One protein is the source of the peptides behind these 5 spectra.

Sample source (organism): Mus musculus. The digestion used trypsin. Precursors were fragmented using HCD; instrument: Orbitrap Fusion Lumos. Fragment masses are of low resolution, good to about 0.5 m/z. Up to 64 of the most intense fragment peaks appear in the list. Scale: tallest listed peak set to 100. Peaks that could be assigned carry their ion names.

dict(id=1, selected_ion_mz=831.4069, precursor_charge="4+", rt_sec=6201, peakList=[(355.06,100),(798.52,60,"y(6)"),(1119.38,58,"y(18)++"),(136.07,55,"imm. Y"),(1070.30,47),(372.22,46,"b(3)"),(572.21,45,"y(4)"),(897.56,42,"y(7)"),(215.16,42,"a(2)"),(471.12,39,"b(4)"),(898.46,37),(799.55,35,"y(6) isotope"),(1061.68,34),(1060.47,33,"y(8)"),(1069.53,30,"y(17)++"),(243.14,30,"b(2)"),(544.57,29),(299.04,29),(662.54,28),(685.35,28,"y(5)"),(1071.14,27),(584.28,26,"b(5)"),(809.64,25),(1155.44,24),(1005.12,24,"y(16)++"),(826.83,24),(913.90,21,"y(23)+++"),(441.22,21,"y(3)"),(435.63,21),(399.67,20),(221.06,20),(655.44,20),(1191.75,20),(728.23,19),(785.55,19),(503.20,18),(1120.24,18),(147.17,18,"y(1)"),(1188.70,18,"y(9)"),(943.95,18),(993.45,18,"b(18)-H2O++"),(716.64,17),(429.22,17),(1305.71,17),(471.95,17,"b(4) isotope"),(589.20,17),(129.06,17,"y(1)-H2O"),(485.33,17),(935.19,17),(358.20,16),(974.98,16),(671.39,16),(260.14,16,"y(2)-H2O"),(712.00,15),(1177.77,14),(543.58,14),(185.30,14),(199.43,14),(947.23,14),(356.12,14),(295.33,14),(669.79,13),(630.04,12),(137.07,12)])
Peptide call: IEEVLMTAQAVEEERSSTMQYVILMYMK [99%]

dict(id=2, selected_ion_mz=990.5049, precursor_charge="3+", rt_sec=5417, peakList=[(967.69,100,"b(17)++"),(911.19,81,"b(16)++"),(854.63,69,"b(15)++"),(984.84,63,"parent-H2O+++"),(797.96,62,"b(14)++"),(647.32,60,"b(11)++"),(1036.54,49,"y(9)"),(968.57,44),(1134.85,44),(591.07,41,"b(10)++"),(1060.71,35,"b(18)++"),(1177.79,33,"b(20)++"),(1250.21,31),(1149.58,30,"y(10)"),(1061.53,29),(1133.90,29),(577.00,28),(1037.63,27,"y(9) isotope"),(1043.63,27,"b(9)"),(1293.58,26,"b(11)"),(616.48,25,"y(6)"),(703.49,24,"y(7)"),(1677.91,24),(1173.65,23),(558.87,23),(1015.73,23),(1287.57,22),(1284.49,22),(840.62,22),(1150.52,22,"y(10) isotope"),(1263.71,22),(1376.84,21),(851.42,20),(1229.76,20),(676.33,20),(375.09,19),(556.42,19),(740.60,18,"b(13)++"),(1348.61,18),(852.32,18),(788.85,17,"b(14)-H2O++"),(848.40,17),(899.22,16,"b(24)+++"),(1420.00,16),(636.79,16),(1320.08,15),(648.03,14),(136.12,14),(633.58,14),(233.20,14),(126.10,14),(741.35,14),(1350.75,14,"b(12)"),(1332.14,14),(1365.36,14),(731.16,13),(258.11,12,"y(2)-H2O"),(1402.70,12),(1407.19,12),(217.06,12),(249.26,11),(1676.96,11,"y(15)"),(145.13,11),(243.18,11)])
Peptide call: KRNETSVIDHIGEDLLIWFSGPGEEK [99%]

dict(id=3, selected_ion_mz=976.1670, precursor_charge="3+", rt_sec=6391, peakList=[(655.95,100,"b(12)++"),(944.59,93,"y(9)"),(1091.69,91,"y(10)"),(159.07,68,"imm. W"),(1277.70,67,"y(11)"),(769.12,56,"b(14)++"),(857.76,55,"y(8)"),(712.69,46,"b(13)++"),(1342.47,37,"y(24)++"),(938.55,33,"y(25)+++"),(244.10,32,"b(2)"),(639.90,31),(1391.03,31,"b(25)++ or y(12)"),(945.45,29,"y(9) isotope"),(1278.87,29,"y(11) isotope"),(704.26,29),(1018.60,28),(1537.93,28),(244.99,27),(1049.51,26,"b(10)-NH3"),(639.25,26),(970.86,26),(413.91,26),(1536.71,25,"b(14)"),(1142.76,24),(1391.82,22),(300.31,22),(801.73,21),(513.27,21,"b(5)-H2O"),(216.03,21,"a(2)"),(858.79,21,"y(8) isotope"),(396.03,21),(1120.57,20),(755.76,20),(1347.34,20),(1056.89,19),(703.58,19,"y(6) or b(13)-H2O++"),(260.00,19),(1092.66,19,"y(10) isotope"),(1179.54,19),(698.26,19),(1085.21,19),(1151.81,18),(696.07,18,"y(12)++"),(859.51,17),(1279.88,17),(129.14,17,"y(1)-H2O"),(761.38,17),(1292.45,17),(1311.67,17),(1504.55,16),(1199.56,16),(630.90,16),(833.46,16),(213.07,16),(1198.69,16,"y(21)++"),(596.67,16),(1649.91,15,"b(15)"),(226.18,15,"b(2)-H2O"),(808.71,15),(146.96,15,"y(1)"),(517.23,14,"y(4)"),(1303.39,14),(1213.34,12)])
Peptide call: NETSVIDHIGEDLLIWFSGPGEEKLK [99%]

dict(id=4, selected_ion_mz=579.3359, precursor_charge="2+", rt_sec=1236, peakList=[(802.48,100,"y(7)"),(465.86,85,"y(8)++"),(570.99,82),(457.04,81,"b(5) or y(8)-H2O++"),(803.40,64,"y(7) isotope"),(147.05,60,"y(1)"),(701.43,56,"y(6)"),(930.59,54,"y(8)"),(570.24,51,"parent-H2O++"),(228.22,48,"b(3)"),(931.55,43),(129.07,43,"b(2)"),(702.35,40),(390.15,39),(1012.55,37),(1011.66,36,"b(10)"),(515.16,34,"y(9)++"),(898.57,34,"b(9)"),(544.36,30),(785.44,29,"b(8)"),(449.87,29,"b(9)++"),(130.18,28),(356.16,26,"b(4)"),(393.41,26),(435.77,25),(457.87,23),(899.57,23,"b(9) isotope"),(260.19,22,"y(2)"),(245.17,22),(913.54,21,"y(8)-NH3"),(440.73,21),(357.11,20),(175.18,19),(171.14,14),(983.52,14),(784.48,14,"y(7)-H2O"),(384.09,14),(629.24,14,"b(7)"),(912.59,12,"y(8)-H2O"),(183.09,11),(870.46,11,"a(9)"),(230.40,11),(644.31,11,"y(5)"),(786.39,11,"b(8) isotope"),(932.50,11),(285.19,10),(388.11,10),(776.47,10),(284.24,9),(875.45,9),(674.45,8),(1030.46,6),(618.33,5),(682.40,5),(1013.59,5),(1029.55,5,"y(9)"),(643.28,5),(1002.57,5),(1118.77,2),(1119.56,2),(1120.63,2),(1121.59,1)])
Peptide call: AGVQTGDRIIK [99%]

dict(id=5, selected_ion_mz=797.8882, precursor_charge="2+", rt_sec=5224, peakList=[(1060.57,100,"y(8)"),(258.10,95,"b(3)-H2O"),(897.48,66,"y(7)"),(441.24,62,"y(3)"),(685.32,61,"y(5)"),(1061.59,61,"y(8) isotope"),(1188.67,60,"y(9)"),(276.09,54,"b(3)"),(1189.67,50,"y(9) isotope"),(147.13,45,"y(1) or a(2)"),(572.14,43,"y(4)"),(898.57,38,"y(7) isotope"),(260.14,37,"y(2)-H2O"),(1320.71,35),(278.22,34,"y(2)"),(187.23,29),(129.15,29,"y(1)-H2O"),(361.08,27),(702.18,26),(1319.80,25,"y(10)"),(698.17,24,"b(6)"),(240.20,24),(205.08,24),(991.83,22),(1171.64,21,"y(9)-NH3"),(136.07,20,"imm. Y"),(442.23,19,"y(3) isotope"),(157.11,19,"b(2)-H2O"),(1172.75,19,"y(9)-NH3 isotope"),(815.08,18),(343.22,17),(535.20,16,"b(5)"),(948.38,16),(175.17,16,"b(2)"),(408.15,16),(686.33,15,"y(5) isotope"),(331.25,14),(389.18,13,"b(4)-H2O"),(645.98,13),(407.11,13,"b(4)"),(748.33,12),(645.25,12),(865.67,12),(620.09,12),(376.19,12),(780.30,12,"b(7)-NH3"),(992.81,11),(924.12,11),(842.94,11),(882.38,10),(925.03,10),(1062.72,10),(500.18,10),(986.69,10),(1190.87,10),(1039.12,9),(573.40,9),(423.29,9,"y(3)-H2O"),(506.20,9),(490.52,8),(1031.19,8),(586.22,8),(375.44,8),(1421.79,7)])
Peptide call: SSTMQYVILMYMK [99%]

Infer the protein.
Rho guanine nucleotide exchange factor 12 (Arhgef12, Q8R4H2).